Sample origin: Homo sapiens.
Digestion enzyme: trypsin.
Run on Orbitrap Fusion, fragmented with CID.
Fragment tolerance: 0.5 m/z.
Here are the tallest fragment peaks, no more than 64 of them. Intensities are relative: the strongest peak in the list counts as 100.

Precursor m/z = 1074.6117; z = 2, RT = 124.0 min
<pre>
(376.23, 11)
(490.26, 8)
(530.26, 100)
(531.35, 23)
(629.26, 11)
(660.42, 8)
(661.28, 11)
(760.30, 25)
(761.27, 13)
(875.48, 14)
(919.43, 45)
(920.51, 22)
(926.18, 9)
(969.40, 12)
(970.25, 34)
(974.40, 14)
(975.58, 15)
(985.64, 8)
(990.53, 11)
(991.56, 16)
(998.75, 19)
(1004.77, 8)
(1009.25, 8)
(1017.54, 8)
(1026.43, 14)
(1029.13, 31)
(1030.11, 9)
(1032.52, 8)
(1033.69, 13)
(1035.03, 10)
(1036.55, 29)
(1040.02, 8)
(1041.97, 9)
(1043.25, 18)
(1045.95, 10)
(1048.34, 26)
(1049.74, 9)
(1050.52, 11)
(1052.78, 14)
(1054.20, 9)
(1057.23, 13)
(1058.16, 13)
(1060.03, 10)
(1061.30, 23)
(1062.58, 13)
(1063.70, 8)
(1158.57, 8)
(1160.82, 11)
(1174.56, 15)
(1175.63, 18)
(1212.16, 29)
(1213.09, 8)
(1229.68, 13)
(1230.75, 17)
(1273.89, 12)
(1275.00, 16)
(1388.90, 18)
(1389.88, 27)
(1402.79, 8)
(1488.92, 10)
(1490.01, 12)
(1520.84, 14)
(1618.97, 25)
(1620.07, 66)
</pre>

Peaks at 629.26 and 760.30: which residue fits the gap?
gap=131.04; residue=methionine (M); residue mass=131.04

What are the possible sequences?
1. [+229.1629]-FLK[+42.0106]SGDAAIVDMVPGK[+229.1629] (almost certain, 99%)

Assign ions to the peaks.
y3 530.26; b6 919.43; y5 760.30; b13 1618.97; y3 13C 531.35; b6 13C 920.51; b9 1174.56; y7 974.40; y6 875.48; y10 1229.68; y5 13C 761.27; y13 13C 1490.01; y1 376.23; b7 990.53; y4 629.26; y13 1488.92; b3 660.42; y9 1158.57; b2 490.26

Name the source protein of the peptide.
Elongation factor 1-alpha 1 (EEF1A1, P68104), residues 393 to 408 (other genes whose proteins hold it: 1).